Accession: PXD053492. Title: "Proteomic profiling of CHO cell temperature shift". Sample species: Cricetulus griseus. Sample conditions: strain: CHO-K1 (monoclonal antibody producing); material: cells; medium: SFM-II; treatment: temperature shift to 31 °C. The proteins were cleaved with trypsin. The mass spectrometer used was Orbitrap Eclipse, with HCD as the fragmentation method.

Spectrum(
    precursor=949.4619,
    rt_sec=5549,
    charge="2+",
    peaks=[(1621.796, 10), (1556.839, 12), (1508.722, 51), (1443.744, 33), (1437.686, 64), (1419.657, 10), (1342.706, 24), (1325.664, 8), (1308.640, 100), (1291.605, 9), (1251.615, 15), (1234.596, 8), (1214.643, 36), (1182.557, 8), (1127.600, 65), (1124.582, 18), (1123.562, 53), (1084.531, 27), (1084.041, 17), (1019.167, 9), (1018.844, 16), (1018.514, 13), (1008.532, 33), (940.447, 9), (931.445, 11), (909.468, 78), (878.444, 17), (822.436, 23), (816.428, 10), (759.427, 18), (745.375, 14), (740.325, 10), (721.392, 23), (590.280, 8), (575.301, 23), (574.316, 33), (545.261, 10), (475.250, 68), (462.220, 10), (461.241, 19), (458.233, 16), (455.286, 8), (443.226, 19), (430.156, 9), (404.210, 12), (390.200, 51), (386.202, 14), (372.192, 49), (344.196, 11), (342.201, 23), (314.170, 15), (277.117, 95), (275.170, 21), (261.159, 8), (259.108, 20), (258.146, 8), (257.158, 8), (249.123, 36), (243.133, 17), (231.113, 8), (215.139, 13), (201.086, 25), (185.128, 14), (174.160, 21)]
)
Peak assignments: 275.170: y2 | 404.210: y3 | 475.250: y4 | 574.316: y5 | 721.392: y6 | 822.436: y7 | 909.468: y8 | 1008.532: y9 | 1123.562: y10 | 1251.615: y11 | 1308.640: y12 | 1437.686: y13 | 1508.722: y14 | 1621.796: y15 | 277.117: b2 | 390.200: b3 | 461.241: b4 | 590.280: b5 | 257.158: y2-H2O | 258.146: y2-NH3 | 386.202: y3-H2O | 1234.596: y11-NH3 | 1291.605: y12-NH3 | 1419.657: y13-H2O | 259.108: b2-H2O | 372.192: b3-H2O | 443.226: b4-H2O | 249.123: a2 | 940.447: parent-H2O 2+ | 185.128: internal LA | 201.086: internal AE | 261.159: internal FL | 314.170: internal LAE | 430.156: internal EGQD
Peptide candidates:
- EFLAEGQDVSTFVAEQK (99%)
Mods: none | Formula: C84H128N20O30 | Theoretical neutral mass: 1896.9105 Da | Mass error: -0.7 ppm